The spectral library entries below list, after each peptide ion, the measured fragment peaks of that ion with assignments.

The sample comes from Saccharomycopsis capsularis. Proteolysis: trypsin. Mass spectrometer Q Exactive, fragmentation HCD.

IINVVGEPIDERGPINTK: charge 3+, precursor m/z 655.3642
102.055	4	imm E
110.071	6	?
127.086	7	?
129.102	11	y1-H2O
130.065	5	?
130.086	8	y1-NH3
136.075	30	?
141.101	6	?
147.112	16	y1
157.097	9	int(VG)
159.078	4	?
159.091	13	?
169.097	10	?
171.149	5	int(VV-CO)
183.149	17	int(PI-CO)
185.164	9	?
186.123	63	int(NV-CO)
187.069	8	int(GE)
199.143	6	int(VV)
199.179	100	a2
211.143	7	int(PI)
213.159	18	?
214.118	40	int(NV)
227.174	37	b2
228.134	16	int(IN)
233.526	4	?
248.161	15	y2
256.164	6	int(VVG)
261.122	7	?
282.181	5	?
284.125	5	int(GEP)
286.140	11	int(VGE)
296.158	4	?
310.179	5	?
313.185	14	int(NVV)
326.170	7	int(PID)
327.201	9	int(INV)
335.167	4	?
341.216	40	b3
362.200	10	y3
391.712	8	?
393.002	5	?
395.262	5	?
409.237	5	?
412.290	9	a4
419.445	4	?
440.284	9	b4
457.755	6	y8^2
465.269	6	?
471.250	5	?
589.237	4	?
611.314	9	int(PIDER)
620.335	53	y11^2
653.245	6	?
675.848	6	y12-H2O^2
685.352	5	?
697.329	5	?
713.366	23	y13^2
713.872	31	y13^2 iso1
762.900	35	y14^2
785.459	5	y7
869.448	8	y16^2
869.950	16	y16^2 iso1
914.495	14	y8
929.511	6	?
1029.518	11	y9
1222.623	6	y11-NH3
1239.642	15	?
Reliability: confident

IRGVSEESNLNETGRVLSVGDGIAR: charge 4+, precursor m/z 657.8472
102.055	26	imm E
110.071	5	?
116.070	5	?
120.081	16	?
129.066	7	?
129.102	24	?
130.086	6	?
136.075	18	?
145.061	5	?
146.092	5	?
147.113	20	?
158.092	10	y1-NH3
159.113	10	?
173.129	7	int(LS-CO)
175.119	31	y1
183.113	5	int(LS-H2O)
183.149	6	?
199.071	8	int(SE-H2O)
199.180	5	?
200.139	5	int(NL-CO)
201.123	6	int(LS)
202.082	16	int(SN)
211.143	6	?
216.098	5	int(NE-CO)
217.082	11	int(SE)
226.082	9	int(NE-H2O)
228.135	7	int(NL)
229.130	6	y2-NH3
240.097	10	?
241.081	6	?
244.094	10	int(NE)
246.156	9	y2
253.166	6	b2-NH3
260.197	6	?
270.192	7	b2
297.155	6	?
330.265	16	?
341.146	12	?
357.249	32	?
372.204	7	?
398.288	9	a4
416.261	79	y4
420.711	11	b8-H2O^2
426.281	14	b4
477.732	9	b9-H2O^2
486.741	6	b9^2
495.302	7	b5-H2O
504.315	6	?
513.313	12	b5
531.285	11	y5
543.280	17	b10^2
588.308	60	y6
600.349	18	y12^2
614.357	7	a6
642.355	34	b6
649.330	24	?
650.869	51	y13^2
667.378	7	?
687.374	11	y7
706.378	11	y14-H2O^2
715.391	41	y14^2
716.385	13	?
720.374	5	?
743.399	9	a7
763.404	6	y15-H2O^2
763.906	18	y15-NH3^2
764.397	13	?
771.401	31	b7
772.411	100	y15^2
775.402	15	?
777.893	9	?
778.405	15	?
787.448	5	?
794.341	5	?
820.444	5	y16-NH3^2
820.935	5	?
821.901	6	b15^2
822.405	11	b15^2 iso1
828.956	20	y16^2
840.413	14	b8-H2O
857.433	6	?
858.427	14	b8
871.446	7	b16^2
872.434	6	?
885.967	6	y17^2
886.466	13	?
887.484	9	y9
888.477	5	?
920.476	6	y18-H2O^2
921.461	6	?
928.480	5	?
944.469	10	?
954.472	17	b9-H2O
958.499	6	?
962.988	13	b18-NH3^2
972.473	42	b9
986.542	7	?
1059.529	6	?
1085.548	7	b10
1128.546	8	?
Reliability: confident